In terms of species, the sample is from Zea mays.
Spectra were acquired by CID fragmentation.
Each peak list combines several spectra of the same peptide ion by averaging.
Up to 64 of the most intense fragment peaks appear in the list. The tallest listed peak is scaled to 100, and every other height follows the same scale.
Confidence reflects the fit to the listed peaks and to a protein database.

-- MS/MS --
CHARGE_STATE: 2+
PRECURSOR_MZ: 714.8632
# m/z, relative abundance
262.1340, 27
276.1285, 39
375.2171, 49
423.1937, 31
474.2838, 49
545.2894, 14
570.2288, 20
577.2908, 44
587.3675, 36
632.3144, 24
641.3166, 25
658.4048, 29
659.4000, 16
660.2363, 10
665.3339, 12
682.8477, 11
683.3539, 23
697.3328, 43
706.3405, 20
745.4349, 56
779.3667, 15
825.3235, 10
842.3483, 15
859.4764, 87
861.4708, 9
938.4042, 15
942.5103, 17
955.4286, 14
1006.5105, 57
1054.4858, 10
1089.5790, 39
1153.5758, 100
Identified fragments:
262.1340 → y2
375.2171 → y3
474.2838 → y4
587.3675 → y5
658.4048 → y6
745.4349 → y7
859.4764 → y8
1006.5105 → y9
1153.5758 → y10
577.2908 → y10^2
641.3166 → y11^2
276.1285 → b2
423.1937 → b3
570.2288 → b4
842.3483 → b7
955.4286 → b8
1054.4858 → b9
942.5103 → y9-64
1089.5790 → y10-64
545.2894 → y10-64^2
632.3144 → y11-18^2
825.3235 → b7-17
938.4042 → b8-17
682.8477 → prec-64^2
706.3405 → prec-17^2
659.4000 → y6 iso1
Peptide: FQFM[Oxidation]NSALVLDK
Probability: 99%
Lower-ranked matches: nothing close
Chemical formula: C65H101N15O19S; Theoretical neutral mass: 1427.7119 Da; Intensity explained: 88%; Bond coverage: 10 of 11; Order not shown by the fragments: D11-K12